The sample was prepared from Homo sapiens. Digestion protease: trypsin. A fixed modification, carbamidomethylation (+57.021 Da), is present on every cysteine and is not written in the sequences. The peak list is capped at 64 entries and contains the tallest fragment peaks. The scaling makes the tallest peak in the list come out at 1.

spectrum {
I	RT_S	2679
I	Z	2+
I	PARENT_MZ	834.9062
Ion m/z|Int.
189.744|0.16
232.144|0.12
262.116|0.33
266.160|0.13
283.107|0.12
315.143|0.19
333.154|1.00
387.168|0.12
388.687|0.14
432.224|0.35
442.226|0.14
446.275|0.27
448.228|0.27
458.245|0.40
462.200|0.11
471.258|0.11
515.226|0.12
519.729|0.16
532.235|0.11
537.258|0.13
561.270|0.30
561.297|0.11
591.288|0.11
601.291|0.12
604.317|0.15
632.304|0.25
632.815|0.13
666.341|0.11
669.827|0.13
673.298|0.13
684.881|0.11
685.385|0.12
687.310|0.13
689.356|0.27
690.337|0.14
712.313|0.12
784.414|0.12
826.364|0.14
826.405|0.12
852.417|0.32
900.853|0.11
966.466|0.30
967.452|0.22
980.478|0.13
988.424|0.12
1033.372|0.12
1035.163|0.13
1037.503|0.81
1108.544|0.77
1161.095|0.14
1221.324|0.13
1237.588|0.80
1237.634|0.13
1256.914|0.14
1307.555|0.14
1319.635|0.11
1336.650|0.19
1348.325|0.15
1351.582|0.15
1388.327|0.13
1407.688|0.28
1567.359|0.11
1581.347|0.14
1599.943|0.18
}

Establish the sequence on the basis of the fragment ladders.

Precursor neutral mass is 1667.798 Da (m/z 834.9062, charge state 2+).

y-ion ladder, read starting at the C-terminus, from H2O plus a proton (19.018):
y2 232.144: +213.126 = a gap that may be G + R, or N + V (this step gives no order)
y4 446.275: +214.131 = a gap that may be L/I + T (this step gives no order)
y5 561.297: +115.022 = D
y6 689.356: +128.059 = Q
y7 852.417: +163.061 = Y
y8 966.466: +114.049 = N
y9 1037.503: +71.037 = A
y10 1108.544: +71.041 = A
y11 1237.588: +129.044 = E
y12 1336.650: +99.062 = V
y13 1407.688: +71.038 = A
MH+ exceeds the last y ion by 261.12, corresponding to a gap that may be F + N (this step gives no order)

b ions, from the N-terminus, starting at a proton (1.007):
b2 262.116: +261.109 = a gap that may be F + N (this step gives no order)
b3 333.154: +71.038 = A
b4 432.224: +99.070 = V
b5 561.270: +129.046 = E
b6 632.304: +71.034 = A

Partial sequence: [261.109 Da]AVEAANYQD[214.131 Da][213.126 Da].

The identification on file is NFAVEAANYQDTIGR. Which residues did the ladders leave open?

261.109 Da is NF, whose residues add up to 261.111.
214.131 Da is TI, whose residues add up to 214.132.
213.126 Da is GR, whose residues add up to 213.123.
Its calculated mass is 1667.790 Da, and the precursor gives 1667.798.

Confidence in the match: high
Marked peaks: 232.144 is y2+, 262.116 is b2+, 315.143 is b3-H2O+, 333.154 is b3+, 432.224 is b4+, 446.275 is y4+, 561.270 is b5+, 561.297 is y5+, 632.304 is b6+, 689.356 is y6+, 826.405 is precursor-NH3++, 852.417 is y7+, 966.466 is y8+, 1037.503 is y9+, 1108.544 is y10+, 1237.588 is y11+, 1307.555 is b12-NH3+, 1319.635 is y12-NH3+, 1336.650 is y12+, 1407.688 is y13+